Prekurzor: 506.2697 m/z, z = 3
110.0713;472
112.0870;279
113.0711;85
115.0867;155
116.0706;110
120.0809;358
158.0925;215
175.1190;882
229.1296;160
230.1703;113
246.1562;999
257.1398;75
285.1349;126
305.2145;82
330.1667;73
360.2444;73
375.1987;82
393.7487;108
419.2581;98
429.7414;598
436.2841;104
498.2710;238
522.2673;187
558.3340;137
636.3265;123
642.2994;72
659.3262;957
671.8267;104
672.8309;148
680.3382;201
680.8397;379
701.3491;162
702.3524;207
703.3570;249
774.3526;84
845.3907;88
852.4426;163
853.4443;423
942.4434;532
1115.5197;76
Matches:
- [+304.2071]-NRPADHFEAR, firm, 99%
Calculated mass: 1515.7867 Da; Error: +0.4 ppm; Bond coverage: 9 of 9; Termini: one end was not made by the enzyme; Stretches of unproven order: none
Peak identities:
110.0713;472 = Imm-H
112.0870;279 = Imm-R-NH3
113.0711;85 = n/a
115.0867;155 = n/a
116.0706;110 = n/a
120.0809;358 = Imm-F
158.0925;215 = y(1)-NH3
175.1190;882 = y(1)
229.1296;160 = y(2)-NH3
230.1703;113 = n/a
246.1562;999 = y(2)
257.1398;75 = internal HF-CO
285.1349;126 = internal HF
305.2145;82 = tag ion
330.1667;73 = y(5)++
360.2444;73 = n/a
375.1987;82 = y(3)
393.7487;108 = n/a
419.2581;98 = b(1)
429.7414;598 = b(5)++
436.2841;104 = n/a
498.2710;238 = b(6)++
522.2673;187 = y(4)
558.3340;137 = b(2)-NH3
636.3265;123 = b(8)++
642.2994;72 = y(5)-NH3
659.3262;957 = y(5)
671.8267;104 = n/a
672.8309;148 = n/a
680.3382;201 = n/a
680.8397;379 = n/a
701.3491;162 = n/a
702.3524;207 = n/a
703.3570;249 = n/a
774.3526;84 = y(6)
845.3907;88 = y(7)
852.4426;163 = n/a
853.4443;423 = n/a
942.4434;532 = y(8)
1115.5197;76 = n/a

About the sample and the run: Sample: Homo sapiens. Digestion was done with trypsin. How were the spectra acquired? On Orbitrap Exploris 480, using HCD.